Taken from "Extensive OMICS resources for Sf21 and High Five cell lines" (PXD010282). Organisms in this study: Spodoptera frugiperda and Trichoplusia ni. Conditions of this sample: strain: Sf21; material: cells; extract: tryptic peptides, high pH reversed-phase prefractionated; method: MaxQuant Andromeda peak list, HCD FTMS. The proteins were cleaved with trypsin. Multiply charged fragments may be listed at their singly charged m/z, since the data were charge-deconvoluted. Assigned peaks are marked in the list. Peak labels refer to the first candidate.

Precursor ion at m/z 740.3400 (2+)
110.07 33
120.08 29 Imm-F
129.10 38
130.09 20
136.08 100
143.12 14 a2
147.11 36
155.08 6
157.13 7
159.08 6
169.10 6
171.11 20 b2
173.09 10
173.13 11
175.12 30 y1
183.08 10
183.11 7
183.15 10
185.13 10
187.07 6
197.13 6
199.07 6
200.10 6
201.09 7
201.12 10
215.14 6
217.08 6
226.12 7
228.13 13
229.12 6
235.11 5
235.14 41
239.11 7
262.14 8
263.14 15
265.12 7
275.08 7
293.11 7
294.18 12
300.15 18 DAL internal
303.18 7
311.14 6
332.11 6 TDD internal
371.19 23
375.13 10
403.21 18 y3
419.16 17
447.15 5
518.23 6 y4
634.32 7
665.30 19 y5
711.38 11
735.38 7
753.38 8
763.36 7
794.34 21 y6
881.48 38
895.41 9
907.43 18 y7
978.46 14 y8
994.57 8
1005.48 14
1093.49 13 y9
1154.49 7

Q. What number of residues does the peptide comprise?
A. Number of residues: 13.

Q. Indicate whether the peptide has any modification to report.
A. None.

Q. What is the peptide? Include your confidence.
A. VATDDALEFDNNR
Match probability: 99%

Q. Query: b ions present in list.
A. b2.

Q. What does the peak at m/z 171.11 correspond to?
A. Peak m/z 171.11 -> b2: the first 2 residues (VA), charge 1+.